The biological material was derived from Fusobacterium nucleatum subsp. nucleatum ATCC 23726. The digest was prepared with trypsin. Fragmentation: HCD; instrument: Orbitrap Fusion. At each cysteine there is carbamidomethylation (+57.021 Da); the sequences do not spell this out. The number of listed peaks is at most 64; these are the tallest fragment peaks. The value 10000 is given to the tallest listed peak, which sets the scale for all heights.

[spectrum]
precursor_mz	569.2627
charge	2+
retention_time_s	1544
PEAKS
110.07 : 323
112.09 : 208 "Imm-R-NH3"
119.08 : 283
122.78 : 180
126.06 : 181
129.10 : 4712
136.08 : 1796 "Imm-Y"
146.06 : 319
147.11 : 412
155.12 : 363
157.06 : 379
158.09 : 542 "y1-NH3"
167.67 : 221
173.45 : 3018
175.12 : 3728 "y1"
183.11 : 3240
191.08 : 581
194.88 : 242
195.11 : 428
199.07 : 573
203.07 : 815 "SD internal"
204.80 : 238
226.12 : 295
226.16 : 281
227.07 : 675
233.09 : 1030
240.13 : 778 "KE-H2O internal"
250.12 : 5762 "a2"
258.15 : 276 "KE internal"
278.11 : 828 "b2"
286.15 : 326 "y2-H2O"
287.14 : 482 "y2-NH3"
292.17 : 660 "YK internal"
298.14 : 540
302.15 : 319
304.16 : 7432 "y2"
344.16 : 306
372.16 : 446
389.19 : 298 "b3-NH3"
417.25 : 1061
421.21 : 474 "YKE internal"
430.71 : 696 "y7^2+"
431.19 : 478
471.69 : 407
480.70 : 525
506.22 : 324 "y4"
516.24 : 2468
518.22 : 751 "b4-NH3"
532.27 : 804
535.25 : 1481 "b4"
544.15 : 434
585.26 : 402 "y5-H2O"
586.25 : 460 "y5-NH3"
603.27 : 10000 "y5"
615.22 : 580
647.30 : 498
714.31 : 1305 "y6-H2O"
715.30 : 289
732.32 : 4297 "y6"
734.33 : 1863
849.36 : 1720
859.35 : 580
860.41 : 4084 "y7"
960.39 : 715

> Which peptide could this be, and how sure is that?
NYKEPSDER (secure)